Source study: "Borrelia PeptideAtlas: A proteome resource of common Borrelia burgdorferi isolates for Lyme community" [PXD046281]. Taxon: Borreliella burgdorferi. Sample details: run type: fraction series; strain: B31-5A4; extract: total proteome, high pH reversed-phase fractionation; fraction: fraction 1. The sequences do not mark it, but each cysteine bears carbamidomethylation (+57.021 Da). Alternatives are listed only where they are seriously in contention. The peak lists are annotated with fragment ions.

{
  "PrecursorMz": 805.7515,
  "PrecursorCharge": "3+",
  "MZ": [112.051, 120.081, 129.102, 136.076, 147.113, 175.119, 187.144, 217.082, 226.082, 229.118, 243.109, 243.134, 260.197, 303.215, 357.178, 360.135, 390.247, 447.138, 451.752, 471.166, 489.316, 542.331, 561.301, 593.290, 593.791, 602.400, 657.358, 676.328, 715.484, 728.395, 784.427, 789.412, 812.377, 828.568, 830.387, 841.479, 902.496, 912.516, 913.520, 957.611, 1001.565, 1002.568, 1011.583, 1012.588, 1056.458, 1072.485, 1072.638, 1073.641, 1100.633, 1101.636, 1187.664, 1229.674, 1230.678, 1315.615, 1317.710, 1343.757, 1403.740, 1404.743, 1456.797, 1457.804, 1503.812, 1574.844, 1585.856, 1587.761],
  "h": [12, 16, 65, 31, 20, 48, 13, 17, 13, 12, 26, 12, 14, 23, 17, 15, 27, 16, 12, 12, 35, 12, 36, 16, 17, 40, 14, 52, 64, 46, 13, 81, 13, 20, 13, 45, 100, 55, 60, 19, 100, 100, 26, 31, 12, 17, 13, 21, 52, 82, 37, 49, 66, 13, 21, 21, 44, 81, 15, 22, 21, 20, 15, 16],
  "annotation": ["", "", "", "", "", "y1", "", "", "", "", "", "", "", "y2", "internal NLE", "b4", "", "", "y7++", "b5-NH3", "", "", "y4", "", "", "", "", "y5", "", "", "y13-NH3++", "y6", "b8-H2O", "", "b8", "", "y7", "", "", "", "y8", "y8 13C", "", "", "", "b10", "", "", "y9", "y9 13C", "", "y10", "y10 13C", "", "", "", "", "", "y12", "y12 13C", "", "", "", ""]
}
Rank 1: MGGNQQTIQNLEVVLIDEEKR selected as M+1 (90%)
Modified residues: none
Chemical formula: C101H172N30O36S
Bonds covered: 13 of 20
Observed mass: 2414.233 Da (M+1 peak)